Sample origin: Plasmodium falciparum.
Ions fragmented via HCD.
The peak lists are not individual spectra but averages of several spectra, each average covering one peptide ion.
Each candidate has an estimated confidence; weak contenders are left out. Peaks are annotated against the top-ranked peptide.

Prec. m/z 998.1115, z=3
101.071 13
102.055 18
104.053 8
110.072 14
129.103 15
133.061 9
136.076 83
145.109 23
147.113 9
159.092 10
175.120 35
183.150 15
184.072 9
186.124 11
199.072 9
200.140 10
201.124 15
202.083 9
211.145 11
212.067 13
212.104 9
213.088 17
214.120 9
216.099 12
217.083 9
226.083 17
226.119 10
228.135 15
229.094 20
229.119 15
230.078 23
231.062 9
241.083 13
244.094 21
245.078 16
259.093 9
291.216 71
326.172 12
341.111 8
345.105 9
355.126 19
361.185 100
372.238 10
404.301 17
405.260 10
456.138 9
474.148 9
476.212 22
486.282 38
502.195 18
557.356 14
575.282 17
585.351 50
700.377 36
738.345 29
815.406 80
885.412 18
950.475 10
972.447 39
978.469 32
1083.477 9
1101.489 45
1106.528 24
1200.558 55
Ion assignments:
175.120: y1 +R
361.185: y3 +GE
476.212: y4 +D
575.282: y5 +V
738.345: y6 +Y
885.412: y7 +F
972.447: y8 +S
1101.489: y9 +E
1200.558: y10 +V
372.238: b2 +[iTRAQ4plex]-LN
486.282: b3 +N
585.351: b4 +V
700.377: b5 +D
815.406: b6 +D
978.469: b7 +Y
1106.528: b8 +Q
1083.477: y9-H2O
557.356: a4
950.475: a7
186.124: int NV-CO
199.072: int ES-H2O
201.124: int VE-CO
202.083: int ND-CO
214.120: int NV
216.099: int EN-CO
217.083: int ES
226.083: int EN-H2O
229.094: int NN
229.119: int VE
230.078: int ND
231.062: int DD
244.094: int EN
245.078: int DE
345.105: int NDD
474.148: int NDDE
101.071: Imm-Q
102.055: Imm-E
136.076: Imm-Y
145.109: tag ion
Rank 1: [iTRAQ4plex]-LNNVDDYQNDDENVVESFYVDGER (0.99)
Modifications: an iTRAQ 4-plex tag on the N-terminus
Calculated mass: 2991.3128 Da
Share of listed intensity explained: 74%
Bonds covered: 16 of 23